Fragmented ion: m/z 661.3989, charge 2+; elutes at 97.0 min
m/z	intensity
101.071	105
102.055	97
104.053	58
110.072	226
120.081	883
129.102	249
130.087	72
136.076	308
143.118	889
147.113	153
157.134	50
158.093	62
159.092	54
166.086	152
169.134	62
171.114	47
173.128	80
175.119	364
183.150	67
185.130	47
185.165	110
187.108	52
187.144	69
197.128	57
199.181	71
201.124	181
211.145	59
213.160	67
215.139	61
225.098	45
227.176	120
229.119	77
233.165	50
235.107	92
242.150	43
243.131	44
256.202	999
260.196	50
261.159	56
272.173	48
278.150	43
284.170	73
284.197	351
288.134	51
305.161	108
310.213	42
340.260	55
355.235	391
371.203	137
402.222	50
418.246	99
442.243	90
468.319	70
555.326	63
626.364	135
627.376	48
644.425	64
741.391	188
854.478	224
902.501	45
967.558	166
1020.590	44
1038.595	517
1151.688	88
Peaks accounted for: imm H = 110.072, y1-H2O = 129.102, y1-NH3 = 130.087, a1 = 143.118, y1 = 147.113, LA-CO internal = 157.134, b1 = 171.114, LA internal = 185.130, LL-CO internal = 199.181, LD-CO internal = 201.124, SH internal = 225.098, LL internal = 227.176, LD internal = 229.119, a2 = 256.202, y2 = 284.170, b2 = 284.197, b3 = 355.235, y3 = 371.203, y4 = 442.243, b4 = 468.319, y5 = 555.326, y6 = 626.364, y7 = 741.391, y8 = 854.478, y9 = 967.558, y10 = 1038.595, y11 = 1151.688
Proposed sequence: (cam)-LLALLDALASHK
Certainty: 85%
Modifications: carbamidomethylation on the N-terminus
Calculated monoisotopic mass: 1320.7765 Da
Intensity explained: 60%
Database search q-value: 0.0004
From protein: Protein virilizer homolog (VIRMA, Q69YN4)
Residues: 1225-1236
Precursor neutral mass: 1320.783 Da

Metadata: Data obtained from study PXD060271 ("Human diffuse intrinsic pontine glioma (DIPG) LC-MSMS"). This one is from Homo sapiens. The study examines how H3.3K27M oncohistones drive CREB5/ID1 expression to sustain stem-like states in diffuse intrinsic pontine glioma (DIPG) cells, and how CREB5 works with the chromatin remodeler BRG1. This dataset is an anti-Flag immunoprecipitation mass spectrometry experiment in DIPG cells, comparing a Flag-tagged bait with an empty vector control. The sample: material: cells; extract: anti-Flag immunoprecipitation. enzyme=trypsin. MS/MS on Q Exactive HF, fragmentation by HCD.